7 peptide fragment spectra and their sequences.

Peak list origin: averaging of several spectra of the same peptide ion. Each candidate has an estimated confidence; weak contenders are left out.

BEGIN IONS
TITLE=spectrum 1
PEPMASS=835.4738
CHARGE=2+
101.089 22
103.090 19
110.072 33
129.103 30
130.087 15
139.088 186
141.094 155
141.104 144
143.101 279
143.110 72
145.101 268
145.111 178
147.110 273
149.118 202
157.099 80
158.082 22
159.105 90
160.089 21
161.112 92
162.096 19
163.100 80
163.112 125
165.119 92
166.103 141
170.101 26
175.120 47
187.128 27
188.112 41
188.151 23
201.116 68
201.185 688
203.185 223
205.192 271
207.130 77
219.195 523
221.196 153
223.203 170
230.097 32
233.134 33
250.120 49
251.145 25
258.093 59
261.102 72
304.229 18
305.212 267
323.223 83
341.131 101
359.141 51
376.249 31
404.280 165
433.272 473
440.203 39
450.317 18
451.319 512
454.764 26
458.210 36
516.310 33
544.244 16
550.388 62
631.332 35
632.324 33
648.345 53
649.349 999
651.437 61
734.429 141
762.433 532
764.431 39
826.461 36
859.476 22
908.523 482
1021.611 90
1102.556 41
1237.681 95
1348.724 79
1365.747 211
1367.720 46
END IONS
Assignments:
ion	m/z
y(1)+	451.319
y(2)+	550.388
y(3)+	651.437
y(5)+	908.523
y(5)++	454.764
y(6)+	1021.611
y(8)+	1237.681
b(1)+	433.272
b(3)+	649.349
b(4)+	762.433
b(2)-H2O+	516.310
b(3)-H2O+	631.332
b(3)-NH3+	632.324
b(7)-H2O+	1102.556
a(4)+	734.429
PC[+57.0215]T-H2O internal	341.131
PC[+57.0215]T internal	359.141
PC[+57.0215]TV internal	458.210
cleaved tag	305.212
Best hit: [+304.2054]-QTDIPC[+57.0215]TVK[+304.2054]
Conf.: 99%
Formula: C58[13C]14H124N18[15N]2O22S
Protein's organism: Escherichia coli

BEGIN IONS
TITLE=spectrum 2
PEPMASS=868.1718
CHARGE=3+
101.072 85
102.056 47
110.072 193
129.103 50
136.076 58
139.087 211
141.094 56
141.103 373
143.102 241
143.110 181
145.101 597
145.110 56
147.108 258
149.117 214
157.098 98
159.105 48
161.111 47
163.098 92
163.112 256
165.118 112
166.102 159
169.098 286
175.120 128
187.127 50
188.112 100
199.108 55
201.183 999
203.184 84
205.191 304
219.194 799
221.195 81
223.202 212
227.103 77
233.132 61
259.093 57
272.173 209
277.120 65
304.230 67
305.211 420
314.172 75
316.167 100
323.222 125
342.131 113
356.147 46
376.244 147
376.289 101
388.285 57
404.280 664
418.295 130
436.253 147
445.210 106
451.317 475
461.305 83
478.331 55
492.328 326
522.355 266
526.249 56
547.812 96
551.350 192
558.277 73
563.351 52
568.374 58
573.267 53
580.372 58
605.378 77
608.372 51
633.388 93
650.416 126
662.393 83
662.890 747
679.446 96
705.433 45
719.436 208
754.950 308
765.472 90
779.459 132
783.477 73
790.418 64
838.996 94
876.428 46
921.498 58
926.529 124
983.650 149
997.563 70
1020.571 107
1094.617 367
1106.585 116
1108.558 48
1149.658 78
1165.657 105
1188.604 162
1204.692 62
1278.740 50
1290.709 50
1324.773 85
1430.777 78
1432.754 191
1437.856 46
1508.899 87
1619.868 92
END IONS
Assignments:
ion	m/z
y(1)+	451.317
y(2)+	522.355
y(3)+	650.416
y(4)+	779.459
y(5)+	926.529
y(6)+	997.563
y(7)+	1094.617
y(7)++	547.812
y(8)+	1165.657
y(9)+	1278.740
y(12)+	1619.868
b(1)+	404.280
b(2)+	551.350
b(3)+	983.650
b(3)++	492.328
b(5)++	605.378
b(6)+	1324.773
b(6)++	662.890
b(7)+	1437.856
b(7)++	719.436
b(8)+	1508.899
b(8)++	754.950
b(10)++	838.996
y(3)-NH3+	633.388
a(1)+	376.289
PAF internal	316.167
PED internal	342.131
PAFE internal	445.210
PEDIA internal	526.249
PAFEQ internal	573.267
immonium Q	101.072
immonium E	102.056
cleaved tag	305.211
Best hit: [+304.2054]-VFK[+304.2054]PEDIAPAFEQAK[+304.2054]
Conf.: 99%
Formula: C100[13C]21H192N27[15N]3O32
Protein's organism: Escherichia coli

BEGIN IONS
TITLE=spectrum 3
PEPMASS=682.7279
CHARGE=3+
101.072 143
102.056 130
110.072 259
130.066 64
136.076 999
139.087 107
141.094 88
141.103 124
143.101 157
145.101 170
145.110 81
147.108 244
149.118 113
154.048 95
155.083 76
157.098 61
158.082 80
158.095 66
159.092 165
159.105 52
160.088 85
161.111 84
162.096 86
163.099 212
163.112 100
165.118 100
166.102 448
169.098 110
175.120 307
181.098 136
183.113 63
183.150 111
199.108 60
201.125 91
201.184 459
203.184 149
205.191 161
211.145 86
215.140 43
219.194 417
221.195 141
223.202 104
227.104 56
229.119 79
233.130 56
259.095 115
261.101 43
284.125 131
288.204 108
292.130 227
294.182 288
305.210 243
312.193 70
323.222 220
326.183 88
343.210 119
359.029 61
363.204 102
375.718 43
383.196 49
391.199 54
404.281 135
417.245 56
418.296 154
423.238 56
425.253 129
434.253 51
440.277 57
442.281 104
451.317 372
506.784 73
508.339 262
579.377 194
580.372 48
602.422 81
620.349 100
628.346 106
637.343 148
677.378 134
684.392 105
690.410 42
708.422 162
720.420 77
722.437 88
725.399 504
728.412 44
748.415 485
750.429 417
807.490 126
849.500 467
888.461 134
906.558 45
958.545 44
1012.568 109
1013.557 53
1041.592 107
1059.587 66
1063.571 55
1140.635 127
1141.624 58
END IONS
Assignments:
ion	m/z
y(1)+	451.317
y(2)+	508.339
y(3)+	579.377
y(4)+	708.422
y(5)+	807.490
y(6)+	906.558
b(4)+	637.343
b(5)+	750.429
b(6)+	849.500
b(7)+	1012.568
b(8)+	1140.635
y(4)-H2O+	690.410
a(5)+	722.437
VYQ internal	391.199
immonium Q	101.072
immonium E	102.056
immonium Y	136.076
cleaved tag	305.210
y(3)+ iso1	580.372
b(7)+ iso1	1013.557
b(8)+ iso1	1141.624
Best hit: [+304.2054]-SSTGLVYQVVEAGK[+304.2054]
Conf.: 99%
Formula: C77[13C]14H152N22[15N]2O28
Protein's organism: Escherichia coli

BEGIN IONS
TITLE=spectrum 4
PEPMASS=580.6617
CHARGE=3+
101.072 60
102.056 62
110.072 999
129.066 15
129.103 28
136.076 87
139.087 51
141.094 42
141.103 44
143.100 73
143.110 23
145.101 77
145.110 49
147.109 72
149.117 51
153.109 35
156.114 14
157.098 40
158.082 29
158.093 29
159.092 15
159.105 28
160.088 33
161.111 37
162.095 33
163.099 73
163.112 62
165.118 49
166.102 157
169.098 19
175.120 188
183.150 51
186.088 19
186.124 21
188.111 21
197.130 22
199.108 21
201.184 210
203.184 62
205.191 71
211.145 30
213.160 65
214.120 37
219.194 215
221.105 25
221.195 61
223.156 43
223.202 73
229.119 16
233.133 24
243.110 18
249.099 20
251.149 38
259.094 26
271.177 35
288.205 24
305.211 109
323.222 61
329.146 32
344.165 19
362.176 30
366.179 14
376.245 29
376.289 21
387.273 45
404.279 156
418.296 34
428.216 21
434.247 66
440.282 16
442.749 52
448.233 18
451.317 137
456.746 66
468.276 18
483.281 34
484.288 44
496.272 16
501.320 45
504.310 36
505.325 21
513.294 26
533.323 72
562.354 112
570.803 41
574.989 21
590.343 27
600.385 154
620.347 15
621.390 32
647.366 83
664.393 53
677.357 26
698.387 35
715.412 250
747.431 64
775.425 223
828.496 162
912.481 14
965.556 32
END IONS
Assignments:
ion	m/z
y(1)+	175.120
y(2)+	288.205
y(3)+	387.273
y(4)+	501.320
y(5)+	600.385
y(6)+	715.412
y(7)+	828.496
y(8)+	965.556
y(8)++	483.281
b(1)+	404.279
b(2)+	533.323
b(3)+	590.343
b(4)+	647.366
b(5)+	775.425
b(6)+	912.481
b(6)++	456.746
b(7)++	513.294
b(8)++	570.803
b(9)++	620.347
b(10)++	677.357
y(1)-NH3+	158.093
y(2)-NH3+	271.177
y(4)-NH3+	484.288
y(6)-NH3+	698.387
b(6)-NH3++	448.233
a(1)+	376.289
a(2)+	505.325
a(3)+	562.354
a(5)+	747.431
precursor-NH3+++	574.989
GQ internal	186.088
VN-CO internal	186.124
VL internal	213.160
VN internal	214.120
HL-CO internal	223.156
LN[+0.9840] internal	229.119
GGQ internal	243.110
HL internal	251.149
N[+0.9840]VN internal	329.146
HLN[+0.9840] internal	366.179
N[+0.9840]VNV internal	428.216
immonium Q	101.072
immonium E	102.056
immonium H	110.072
cleaved tag	305.211
Best hit: [+304.2054]-VEGGQHLN[+0.9840]VNVLR
Conf.: 99%
Formula: C68[13C]7H126N23[15N]O23
Protein's organism: Escherichia coli

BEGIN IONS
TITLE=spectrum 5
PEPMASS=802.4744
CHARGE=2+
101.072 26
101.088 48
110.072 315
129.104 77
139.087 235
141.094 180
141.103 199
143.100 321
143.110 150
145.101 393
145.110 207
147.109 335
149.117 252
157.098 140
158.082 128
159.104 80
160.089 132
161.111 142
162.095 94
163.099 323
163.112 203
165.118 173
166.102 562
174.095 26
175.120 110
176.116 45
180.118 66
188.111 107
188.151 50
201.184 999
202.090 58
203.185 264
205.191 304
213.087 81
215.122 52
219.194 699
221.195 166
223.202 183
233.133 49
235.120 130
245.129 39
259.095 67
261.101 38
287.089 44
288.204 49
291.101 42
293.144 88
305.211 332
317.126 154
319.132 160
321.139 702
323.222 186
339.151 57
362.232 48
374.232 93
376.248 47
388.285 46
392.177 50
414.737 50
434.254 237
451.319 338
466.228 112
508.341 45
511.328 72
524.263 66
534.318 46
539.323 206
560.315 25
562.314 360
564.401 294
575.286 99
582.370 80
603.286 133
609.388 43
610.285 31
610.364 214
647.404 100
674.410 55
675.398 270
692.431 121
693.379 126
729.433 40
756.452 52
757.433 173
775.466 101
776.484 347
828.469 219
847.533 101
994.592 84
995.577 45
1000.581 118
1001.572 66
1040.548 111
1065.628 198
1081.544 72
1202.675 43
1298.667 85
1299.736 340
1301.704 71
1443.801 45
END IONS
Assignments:
ion	m/z
y(1)+	451.319
y(2)+	564.401
y(4)+	776.484
y(6)+	994.592
y(7)+	1065.628
y(8)+	1202.675
b(2)+	539.323
b(3)+	610.364
b(4)+	757.433
b(5)+	828.469
b(5)++	414.737
b(7)+	1040.548
a(2)+	511.328
a(3)+	582.370
a(4)+	729.433
immonium H	110.072
cleaved tag	305.211
Best hit: [+304.2054]-PHAFAPDLK[+304.2054]
Conf.: 99%
Formula: C61[13C]14H118N18[15N]2O18
Protein's organism: Escherichia coli

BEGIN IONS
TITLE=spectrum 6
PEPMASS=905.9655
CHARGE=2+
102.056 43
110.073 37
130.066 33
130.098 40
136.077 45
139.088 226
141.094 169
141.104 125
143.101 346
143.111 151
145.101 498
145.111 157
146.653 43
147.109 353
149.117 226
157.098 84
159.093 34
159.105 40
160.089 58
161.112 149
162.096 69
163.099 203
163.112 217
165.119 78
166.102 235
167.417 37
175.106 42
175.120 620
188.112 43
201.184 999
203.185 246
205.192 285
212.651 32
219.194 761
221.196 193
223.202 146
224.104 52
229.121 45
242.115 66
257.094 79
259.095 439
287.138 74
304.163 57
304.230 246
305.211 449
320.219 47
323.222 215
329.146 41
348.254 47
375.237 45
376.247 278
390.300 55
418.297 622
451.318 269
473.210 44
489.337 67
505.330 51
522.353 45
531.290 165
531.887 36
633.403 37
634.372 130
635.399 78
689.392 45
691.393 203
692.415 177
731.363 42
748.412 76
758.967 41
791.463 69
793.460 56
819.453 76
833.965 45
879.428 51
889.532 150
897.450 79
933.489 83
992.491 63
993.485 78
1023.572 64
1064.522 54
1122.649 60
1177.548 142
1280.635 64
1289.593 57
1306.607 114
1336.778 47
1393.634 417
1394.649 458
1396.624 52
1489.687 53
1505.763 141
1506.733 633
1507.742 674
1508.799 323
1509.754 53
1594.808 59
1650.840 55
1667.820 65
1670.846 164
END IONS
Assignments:
ion	m/z
y(1)+	175.120
y(2)+	304.163
y(4)+	531.290
y(6)+	731.363
y(8)+	992.491
y(10)+	1177.548
y(11)+	1306.607
y(12)+	1393.634
b(1)+	418.297
b(2)+	505.330
b(3)+	634.372
b(4)+	748.412
b(5)+	819.453
b(6)+	933.489
b(9)+	1280.635
b(11)+	1507.742
y(2)-NH3+	287.138
y(11)-NH3+	1289.593
a(1)+	390.300
a(5)+	791.463
precursor-NH3++	897.450
AEQ internal	329.146
immonium E	102.056
cleaved tag	305.211
y(8)+ iso1	993.485
y(12)+ iso1	1394.649
Best hit: [+304.2054]-LSENANFAEQVER
Conf.: 99%
Formula: C70[13C]7H123N22[15N]O27
Protein's organism: Escherichia coli

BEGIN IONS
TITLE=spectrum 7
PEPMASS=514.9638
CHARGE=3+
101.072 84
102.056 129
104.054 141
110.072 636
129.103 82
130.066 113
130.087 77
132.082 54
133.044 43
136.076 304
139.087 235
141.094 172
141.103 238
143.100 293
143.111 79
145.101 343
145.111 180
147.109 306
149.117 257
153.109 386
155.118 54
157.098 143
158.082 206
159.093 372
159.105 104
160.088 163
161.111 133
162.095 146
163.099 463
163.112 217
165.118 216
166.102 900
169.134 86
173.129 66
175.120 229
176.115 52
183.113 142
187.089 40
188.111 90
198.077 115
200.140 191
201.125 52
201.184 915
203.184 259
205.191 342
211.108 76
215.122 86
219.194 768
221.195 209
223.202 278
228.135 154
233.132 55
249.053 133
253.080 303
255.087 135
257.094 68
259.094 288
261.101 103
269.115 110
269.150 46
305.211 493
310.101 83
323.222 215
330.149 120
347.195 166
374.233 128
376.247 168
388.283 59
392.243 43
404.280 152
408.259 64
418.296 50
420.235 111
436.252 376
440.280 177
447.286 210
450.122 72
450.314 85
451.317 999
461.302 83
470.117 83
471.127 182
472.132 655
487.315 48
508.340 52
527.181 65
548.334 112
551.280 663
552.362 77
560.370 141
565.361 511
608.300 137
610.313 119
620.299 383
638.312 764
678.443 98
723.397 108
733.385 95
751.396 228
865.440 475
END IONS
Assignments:
ion	m/z
y(1)+	451.317
y(2)+	565.361
y(3)+	678.443
b(1)+	436.252
b(2)+	551.280
b(3)+	638.312
b(4)+	751.396
b(5)+	865.440
y(2)-NH3+	548.334
b(3)-H2O+	620.299
b(4)-H2O+	733.385
a(1)+	408.259
a(3)+	610.313
a(4)+	723.397
immonium M	104.054
cleaved tag	305.211
Best hit: [+304.2054]-MDSLNLNK[+304.2054]
Conf.: 99%
Formula: C52[13C]14H115N17[15N]2O20S
Protein's organism: Escherichia coli

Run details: Origin (species): Escherichia coli. The experiment used HCD for fragmentation.